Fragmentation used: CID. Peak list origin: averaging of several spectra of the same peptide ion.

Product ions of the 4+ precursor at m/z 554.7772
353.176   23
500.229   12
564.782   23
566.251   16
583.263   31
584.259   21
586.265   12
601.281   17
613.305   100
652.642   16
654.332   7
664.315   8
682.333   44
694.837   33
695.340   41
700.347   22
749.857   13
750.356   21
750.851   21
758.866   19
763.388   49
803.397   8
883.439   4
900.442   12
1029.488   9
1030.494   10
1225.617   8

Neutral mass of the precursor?
2215.080 Da, found by subtracting 1.00728 from the m/z and multiplying the difference by 4.

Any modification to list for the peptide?
No, there is none to report.

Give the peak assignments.
353.176 is b(3)-H2O | 500.229 is b(4) | 564.782 is y(9)++ | 583.263 is b(5)-H2O | 584.259 is b(5)-H2O 13C | 601.281 is b(5) | 613.305 is y(10)++ | 682.333 is b(6)-H2O | 694.837 is y(11)++ | 695.340 is y(11)++ 13C | 700.347 is b(6) | 749.857 is y(12)-H2O++ | 750.356 is y(12)-NH3++ | 750.851 is y(12)-NH3++ 13C | 758.866 is y(12)++ | 763.388 is y(6) | 900.442 is y(7) | 1029.488 is y(8) | 1030.494 is y(8) 13C | 1225.617 is y(10)

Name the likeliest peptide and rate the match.
ELQETVQYPVEHPDKFEK (confident)

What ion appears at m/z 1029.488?
That's y(8) at m/z 1029.488, in other words the last 8 residues (EHPDKFEK), charge 1+.

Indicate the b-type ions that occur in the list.
b4, b5 and b6.